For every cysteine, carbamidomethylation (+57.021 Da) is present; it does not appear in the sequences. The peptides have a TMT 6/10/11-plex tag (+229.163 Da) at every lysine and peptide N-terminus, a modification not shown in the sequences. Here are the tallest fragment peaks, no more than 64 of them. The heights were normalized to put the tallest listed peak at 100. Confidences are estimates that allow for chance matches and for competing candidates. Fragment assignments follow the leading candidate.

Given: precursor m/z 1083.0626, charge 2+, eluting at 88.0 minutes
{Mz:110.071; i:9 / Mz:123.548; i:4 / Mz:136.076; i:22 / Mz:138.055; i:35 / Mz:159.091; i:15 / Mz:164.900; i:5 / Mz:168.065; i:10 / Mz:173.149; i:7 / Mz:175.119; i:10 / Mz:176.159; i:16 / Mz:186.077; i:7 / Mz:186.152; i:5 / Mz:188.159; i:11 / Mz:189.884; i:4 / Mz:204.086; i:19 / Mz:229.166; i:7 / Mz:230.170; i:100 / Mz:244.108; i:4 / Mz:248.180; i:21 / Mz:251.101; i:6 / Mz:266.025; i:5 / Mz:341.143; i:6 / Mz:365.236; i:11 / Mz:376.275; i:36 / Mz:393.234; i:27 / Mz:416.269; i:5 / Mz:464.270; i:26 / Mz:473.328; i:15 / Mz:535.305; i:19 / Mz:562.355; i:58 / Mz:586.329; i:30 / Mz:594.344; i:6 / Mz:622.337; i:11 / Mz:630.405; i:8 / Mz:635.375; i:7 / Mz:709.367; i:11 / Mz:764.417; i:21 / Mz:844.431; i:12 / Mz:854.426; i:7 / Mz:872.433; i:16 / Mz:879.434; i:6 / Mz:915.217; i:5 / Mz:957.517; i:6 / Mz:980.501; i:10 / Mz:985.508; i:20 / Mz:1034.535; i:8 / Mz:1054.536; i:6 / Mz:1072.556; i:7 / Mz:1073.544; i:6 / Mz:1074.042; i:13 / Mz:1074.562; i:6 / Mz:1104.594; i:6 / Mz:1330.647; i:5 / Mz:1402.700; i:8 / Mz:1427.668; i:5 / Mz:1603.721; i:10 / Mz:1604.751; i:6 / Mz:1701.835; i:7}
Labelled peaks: 376.28: y1 +K, 562.36: y2 +W, 764.42: y4 +SD, 879.43: y5 +D, 980.50: y6 +T, 1701.84: y13, 393.23: b1 +Y, 464.27: b2 +A, 535.31: b3 +A, 622.34: b4 +S, 709.37: b5 +S, 872.43: b6 +Y, 985.51: b7 +L, 1072.56: b8 +S, 854.43: b6-H2O, 1054.54: b8-H2O, 365.24: a1, 594.34: a4, 957.52: a7, 1074.04: precursor-H2O++, 1074.56: precursor-NH3++, 251.10: int. SY, 136.08: immonium Y, 159.09: immonium W, 230.17: whole tag
Proposed peptide: YAASSYLSLTDSDWK (near certain, 99%)
Modifications: only the fixed ones | Molecular formula: C93[13C]8H151N19[15N]2O31 | Cleavages seen: 13 of 14 | Neutral mass: 2164.111 Da | Order taken from the database: S12-D13

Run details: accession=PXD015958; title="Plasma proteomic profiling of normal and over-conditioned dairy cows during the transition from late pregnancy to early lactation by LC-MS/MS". Species of origin: Bos taurus. Sample conditions: strain: Holstein; material: blood plasma. Peptides were produced with trypsin as the protease. Note that the instrument was Q Exactive Plus.